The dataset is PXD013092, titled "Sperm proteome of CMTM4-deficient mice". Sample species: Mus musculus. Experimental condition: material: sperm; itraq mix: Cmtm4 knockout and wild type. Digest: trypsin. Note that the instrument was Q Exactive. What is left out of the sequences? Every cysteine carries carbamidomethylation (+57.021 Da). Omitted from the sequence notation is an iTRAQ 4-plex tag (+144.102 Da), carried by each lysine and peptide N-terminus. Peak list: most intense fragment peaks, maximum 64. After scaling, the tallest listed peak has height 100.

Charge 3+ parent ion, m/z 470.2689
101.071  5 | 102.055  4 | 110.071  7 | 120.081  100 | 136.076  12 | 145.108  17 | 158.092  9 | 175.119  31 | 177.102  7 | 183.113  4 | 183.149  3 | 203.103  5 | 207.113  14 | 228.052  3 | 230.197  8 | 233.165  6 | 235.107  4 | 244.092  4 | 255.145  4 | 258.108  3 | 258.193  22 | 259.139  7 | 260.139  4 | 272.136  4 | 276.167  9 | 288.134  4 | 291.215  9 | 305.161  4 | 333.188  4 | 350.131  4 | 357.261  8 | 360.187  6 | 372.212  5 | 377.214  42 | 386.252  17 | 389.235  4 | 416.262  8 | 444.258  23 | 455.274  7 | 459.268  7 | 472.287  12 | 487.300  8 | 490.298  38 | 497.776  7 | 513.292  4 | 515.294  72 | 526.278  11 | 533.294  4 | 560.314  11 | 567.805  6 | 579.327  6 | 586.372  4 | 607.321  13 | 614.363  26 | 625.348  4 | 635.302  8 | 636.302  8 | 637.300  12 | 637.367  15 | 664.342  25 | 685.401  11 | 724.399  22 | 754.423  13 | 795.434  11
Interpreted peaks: 101.07 = imm(Q), 102.06 = imm(E), 120.08 = imm(F), 145.11 = intact tag, 158.09 = y1-NH3, 175.12 = y1, 203.10 = int(TT), 207.11 = int(SF-CO), 230.20 = a1, 235.11 = int(SF), 258.11 = int(QE), 258.19 = b1, 259.14 = y2-NH3, 276.17 = y2, 360.19 = y3-NH3, 377.21 = y3, 386.25 = b2, 472.29 = y4-H2O, 487.30 = a3, 490.30 = y4, 515.29 = b3, 586.37 = a4, 614.36 = b4, 637.37 = y5, 685.40 = b5, 724.40 = y6, 754.42 = b6-H2O, 795.43 = y7
Possible peptides:
1. LQEVASFITTR 99%
PTMs: only the fixed ones
Theoretical neutral mass: 1407.7844 Da
Share of listed intensity explained: 67%
Cleavages seen: 10 of 10
From protein: Thiamine-triphosphatase (Thtpa, Q8JZL3)
Residues: 115-125
Taxon: Mus musculus
Stretches of unproven order: none